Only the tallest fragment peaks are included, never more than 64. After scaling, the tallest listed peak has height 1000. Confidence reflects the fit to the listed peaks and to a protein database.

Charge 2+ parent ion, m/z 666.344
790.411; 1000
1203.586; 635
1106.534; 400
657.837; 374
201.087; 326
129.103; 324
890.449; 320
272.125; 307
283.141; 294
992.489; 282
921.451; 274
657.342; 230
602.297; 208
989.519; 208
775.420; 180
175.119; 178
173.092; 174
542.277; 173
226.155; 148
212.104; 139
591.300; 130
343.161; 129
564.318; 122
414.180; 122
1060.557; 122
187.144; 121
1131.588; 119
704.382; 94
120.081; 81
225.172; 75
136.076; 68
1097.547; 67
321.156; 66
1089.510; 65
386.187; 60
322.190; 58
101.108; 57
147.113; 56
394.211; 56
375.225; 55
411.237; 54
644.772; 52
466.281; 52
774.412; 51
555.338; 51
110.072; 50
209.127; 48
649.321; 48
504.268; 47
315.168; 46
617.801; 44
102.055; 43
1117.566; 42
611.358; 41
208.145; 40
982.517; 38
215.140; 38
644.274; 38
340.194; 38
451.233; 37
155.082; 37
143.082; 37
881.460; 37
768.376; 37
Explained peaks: a1 = 101.108, Imm-E = 102.055, Imm-F = 120.081, y1 = 175.119, b2-H2O = 208.145, b2-NH3 = 209.127, int. PN = 212.104, b2 = 226.155, int. PNA = 283.141, b3-H2O = 322.190, b4-NH3 = 394.211, b4 = 411.237, int. PNAM = 414.180, y3 = 451.233, b5 = 542.277, y4 = 564.318, y10++ = 602.297, precursor-H2O++ = 657.342, precursor-NH3++ = 657.837, b7 = 768.376, y6 = 790.411, b8 = 881.460, y7 = 921.451, y8 = 992.489, y9-NH3 = 1089.510, y9 = 1106.534, y10 = 1203.586
Possible identities:
- KPNAMPEIFER, probability 0.99
PTMs: none; Elemental formula: C59H94N16O17S; Intensity explained: 58%; Backbone bonds with an ion: 8 of 10; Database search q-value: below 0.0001; Protein match: 2-oxoisovalerate oxidoreductase subunit alpha (vorA, Q6LXS7); Species: Methanococcus maripaludis; Order not shown by the fragments: P6-E7, F9-E10

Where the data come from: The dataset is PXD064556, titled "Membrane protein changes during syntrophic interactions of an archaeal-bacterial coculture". The study's record names Nitratidesulfovibrio vulgaris str. Hildenborough and Methanococcus maripaludis S2. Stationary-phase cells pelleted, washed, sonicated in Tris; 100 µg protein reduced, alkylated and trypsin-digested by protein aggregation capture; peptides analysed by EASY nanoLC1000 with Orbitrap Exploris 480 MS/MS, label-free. Sample conditions: treatment: monoculture; material: whole cells; medium: CCMA medium, anaerobic, 37 °C; time: stationary phase. Digestion of the proteins employed trypsin. Measured on Orbitrap Exploris 480 (HCD).